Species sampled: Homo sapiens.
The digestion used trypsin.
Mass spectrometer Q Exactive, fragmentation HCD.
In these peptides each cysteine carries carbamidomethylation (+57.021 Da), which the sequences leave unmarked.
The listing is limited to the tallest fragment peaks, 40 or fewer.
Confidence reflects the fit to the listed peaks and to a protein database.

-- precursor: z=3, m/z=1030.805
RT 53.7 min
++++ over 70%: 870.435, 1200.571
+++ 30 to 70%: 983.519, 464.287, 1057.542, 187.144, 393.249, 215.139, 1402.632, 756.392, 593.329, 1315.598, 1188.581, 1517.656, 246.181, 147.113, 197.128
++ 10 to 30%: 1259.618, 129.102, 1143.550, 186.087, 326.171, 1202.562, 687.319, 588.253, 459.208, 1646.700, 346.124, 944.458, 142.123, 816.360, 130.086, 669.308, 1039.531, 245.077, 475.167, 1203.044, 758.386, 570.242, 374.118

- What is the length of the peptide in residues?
  A total of 27 residues.

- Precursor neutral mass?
  The m/z less the proton mass (1.00728), all multiplied by 3, is 3089.393 Da.

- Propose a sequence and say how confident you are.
  LTEDEVEKLMAGQEDSN[Deamidated]GCINYEAFVK, almost certain

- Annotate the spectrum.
  129.102  y1-H2O
130.086  y1-NH3
147.113  y1
186.087  int. GQ
187.144  a2
197.128  y3++
215.139  b2
245.077  int. ED
246.181  y2
326.171  b3-H2O
346.124  int. TED
374.118  int. EDE
393.249  y3
459.208  b4
464.287  y4
475.167  int. TEDE
570.242  b5-H2O
588.253  b5
593.329  y5
669.308  b6-H2O
687.319  b6
756.392  y6
816.360  b7
870.435  y7
944.458  b8
983.519  y8
1039.531  b9-H2O
1057.542  b9
1143.550  y9
1188.581  b10
1200.571  y10
1259.618  b11
1315.598  y11
1402.632  y12
1517.656  y13
1646.700  y14